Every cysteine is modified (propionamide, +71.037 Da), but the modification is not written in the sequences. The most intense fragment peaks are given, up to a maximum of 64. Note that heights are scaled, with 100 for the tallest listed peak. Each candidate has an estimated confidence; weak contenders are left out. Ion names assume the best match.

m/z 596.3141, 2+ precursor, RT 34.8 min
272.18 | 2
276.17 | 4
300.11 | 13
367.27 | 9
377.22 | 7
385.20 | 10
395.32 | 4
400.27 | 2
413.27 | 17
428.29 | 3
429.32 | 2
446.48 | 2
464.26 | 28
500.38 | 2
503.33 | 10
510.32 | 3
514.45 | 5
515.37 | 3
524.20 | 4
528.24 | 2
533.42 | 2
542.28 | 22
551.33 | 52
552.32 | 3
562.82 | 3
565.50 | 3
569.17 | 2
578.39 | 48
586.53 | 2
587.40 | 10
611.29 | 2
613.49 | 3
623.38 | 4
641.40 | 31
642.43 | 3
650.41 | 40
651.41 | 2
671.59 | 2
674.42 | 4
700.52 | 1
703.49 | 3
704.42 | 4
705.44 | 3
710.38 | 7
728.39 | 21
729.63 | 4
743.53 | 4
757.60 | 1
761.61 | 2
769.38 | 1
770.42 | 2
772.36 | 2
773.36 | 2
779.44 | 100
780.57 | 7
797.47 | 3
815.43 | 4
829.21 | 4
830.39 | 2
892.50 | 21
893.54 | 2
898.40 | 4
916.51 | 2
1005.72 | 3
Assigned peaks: 276.17 y2, 377.22 y3, 464.26 y4, 551.33 y5, 650.41 y6, 779.44 y7, 892.50 y8, 1005.72 y9, 503.33 y9 2+, 300.11 b3, 413.27 b4, 542.28 b5, 641.40 b6, 728.39 b7, 815.43 b8, 916.51 b9, 395.32 b4-H2O, 524.20 b5-H2O, 623.38 b6-H2O, 710.38 b7-H2O, 797.47 b8-H2O, 898.40 b9-H2O, 272.18 a3, 385.20 a4, 587.40 precursor-H2O 2+, 552.32 y5 iso1, 642.43 b6 iso1, 651.41 y6 iso1, 780.57 y7 iso1, 893.54 y8 iso1
Call: ADLIEVSSTTR (0.99)
Elemental formula: C49H86N14O20
Matched intensity: 76%
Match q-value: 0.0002
Residues whose order the peaks leave open: A1-D2, T10-R11

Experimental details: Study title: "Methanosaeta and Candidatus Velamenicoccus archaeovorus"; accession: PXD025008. Experimental condition: run type: fraction series; organism: Methanosaeta and Candidatus Velamenicoccus archaeovorus (enrichment culture); material: cells; medium: methanogenic medium with limonene as carbon source; extract: 10 000 S pellet (10kS cells); fraction: gel slice 02. Protein digestion was performed with trypsin. Setup: LTQ Orbitrap Velos, CID. The fragment scans are low resolution (about ±0.5 m/z).